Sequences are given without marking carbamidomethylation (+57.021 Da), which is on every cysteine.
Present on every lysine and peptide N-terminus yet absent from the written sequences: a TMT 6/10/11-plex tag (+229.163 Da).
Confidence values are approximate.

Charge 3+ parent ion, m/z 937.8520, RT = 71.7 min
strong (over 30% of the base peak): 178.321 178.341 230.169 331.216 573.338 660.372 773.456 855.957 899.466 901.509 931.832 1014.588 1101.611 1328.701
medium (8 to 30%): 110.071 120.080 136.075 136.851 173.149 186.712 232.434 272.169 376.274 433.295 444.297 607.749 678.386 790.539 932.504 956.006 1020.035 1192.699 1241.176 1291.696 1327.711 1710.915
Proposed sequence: TIESIQLSPEEYECLKGK
Match probability: 99%
Modified residues: only the fixed ones; Formula: C116[13C]12H210N25[15N]3O39S; Theoretical neutral mass: 2810.5344 Da; Intensity explained: 71%; Protein match: Mitochondrial ribonuclease P catalytic subunit (PRORP, O15091); Residues: 354-371; Protein's organism: Homo sapiens; Measured neutral mass: 2810.534 Da; Order not fixed by the main ion series: P9-E10, E13-L15
Ions assigned:
- 136.075: imm. Y
- 230.169: tag ion
- 331.216: b1
- 376.274: y1
- 433.295: y2
- 444.297: b2
- 573.338: b3
- 660.372: b4
- 678.386: y7++
- 773.456: b5
- 790.539: y3
- 855.957: y10++
- 899.466: y11++
- 901.509: b6
- 931.832: precursor-H2O+++
- 956.006: y12++
- 1014.588: b7
- 1020.035: y13++
- 1101.611: b8
- 1192.699: y6
- 1241.176: y17++
- 1327.711: b10
- 1710.915: y10

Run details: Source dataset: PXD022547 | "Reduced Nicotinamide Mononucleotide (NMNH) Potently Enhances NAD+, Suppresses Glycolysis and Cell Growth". The sample under study is from Homo sapiens. Enzymatic digestion was performed using trypsin. Instrument: Orbitrap Fusion Lumos, HCD.